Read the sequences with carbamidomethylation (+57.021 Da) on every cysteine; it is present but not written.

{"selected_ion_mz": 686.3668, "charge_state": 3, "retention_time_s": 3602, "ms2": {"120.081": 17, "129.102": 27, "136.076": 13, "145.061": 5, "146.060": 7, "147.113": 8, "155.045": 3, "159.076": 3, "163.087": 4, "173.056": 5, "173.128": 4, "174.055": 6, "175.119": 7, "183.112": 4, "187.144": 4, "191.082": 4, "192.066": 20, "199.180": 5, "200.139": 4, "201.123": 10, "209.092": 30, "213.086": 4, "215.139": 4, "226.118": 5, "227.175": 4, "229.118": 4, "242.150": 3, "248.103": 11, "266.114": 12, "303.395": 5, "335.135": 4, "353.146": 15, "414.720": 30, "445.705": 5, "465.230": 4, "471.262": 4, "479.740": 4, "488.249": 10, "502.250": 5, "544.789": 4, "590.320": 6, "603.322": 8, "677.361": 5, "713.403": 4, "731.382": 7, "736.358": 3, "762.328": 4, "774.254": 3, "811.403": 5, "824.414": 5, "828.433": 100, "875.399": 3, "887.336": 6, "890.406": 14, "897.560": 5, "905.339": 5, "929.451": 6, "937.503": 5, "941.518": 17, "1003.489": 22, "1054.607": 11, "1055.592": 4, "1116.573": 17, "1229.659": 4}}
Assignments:
* 159.08 = int SA
* 175.12 = y1
* 199.18 = int II-28
* 226.12 = int PQ
* 227.18 = int II
* 242.15 = int QI
* 414.72 = y7(2+)
* 445.71 = b8(2+)
* 471.26 = y8(2+)
* 502.25 = b9(2+)
* 603.32 = y5
* 731.38 = y6
* 811.40 = y7-17
* 828.43 = y7
* 890.41 = b8
* 941.52 = y8
* 1003.49 = b9
* 1054.61 = y9
* 1116.57 = b10
* 1229.66 = b11
Candidate: IKDSASCQIIIPQNQVSR
Match confidence: 90%
Mods: only the fixed ones; Calculated monoisotopic mass: 2056.0735 Da; Precursor mass error: +2.5 ppm; Share of listed intensity explained: 47%; Backbone bonds with an ion: 7 of 17; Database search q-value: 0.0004

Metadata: Proteolysis: trypsin. Fragmentation: HCD.